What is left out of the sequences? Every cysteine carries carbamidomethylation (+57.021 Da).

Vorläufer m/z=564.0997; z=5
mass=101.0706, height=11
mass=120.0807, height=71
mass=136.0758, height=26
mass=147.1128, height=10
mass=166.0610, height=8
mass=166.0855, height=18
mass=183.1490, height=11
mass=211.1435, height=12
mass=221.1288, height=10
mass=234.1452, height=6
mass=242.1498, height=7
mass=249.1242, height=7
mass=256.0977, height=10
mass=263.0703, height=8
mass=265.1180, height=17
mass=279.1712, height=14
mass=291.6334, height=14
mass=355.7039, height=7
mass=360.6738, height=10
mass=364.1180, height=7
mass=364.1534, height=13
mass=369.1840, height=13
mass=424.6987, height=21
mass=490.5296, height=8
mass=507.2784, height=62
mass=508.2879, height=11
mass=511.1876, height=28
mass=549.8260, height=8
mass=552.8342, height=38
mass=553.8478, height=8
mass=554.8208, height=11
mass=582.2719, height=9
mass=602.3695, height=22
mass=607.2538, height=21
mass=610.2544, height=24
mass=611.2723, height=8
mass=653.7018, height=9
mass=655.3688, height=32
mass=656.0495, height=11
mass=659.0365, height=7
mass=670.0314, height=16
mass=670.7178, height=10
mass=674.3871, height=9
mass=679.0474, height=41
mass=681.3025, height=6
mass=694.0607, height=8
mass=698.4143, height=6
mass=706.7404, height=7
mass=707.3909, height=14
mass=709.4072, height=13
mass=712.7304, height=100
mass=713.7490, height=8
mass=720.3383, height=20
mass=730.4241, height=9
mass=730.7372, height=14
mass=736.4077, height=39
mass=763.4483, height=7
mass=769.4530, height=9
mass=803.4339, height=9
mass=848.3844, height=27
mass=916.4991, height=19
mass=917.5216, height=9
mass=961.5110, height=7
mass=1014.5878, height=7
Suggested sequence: FTDM[Oxidation]VATANNRQTFVNSAIRFLRK
Certainty: good
Modified residues: oxidation on M4
Calculated monoisotopic mass: 2815.4552 Da
Error: +2.5 ppm
Bond coverage: 10 of 23
Organism: Homo sapiens
Peaks accounted for: 147.1128 y1; 552.8342 y9²⁺; 602.3695 y10²⁺; 655.3688 y16³⁺; 679.0474 y17³⁺; 712.7304 y18³⁺; 736.4077 y19³⁺; 249.1242 b2; 364.1534 b3; 511.1876 b4; 610.2544 b5; 848.3844 b15-NH3²⁺; 221.1288 a2; 263.0703 internal DM[Oxidation]; 364.1180 internal TDM[Oxidation]; 101.0706 imm(Q); 120.0807 imm(F)

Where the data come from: Biological source: Homo sapiens. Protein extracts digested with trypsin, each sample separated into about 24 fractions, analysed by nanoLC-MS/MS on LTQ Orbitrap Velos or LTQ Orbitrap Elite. Proteolysis was carried out with trypsin. Precursor fragmentation: HCD.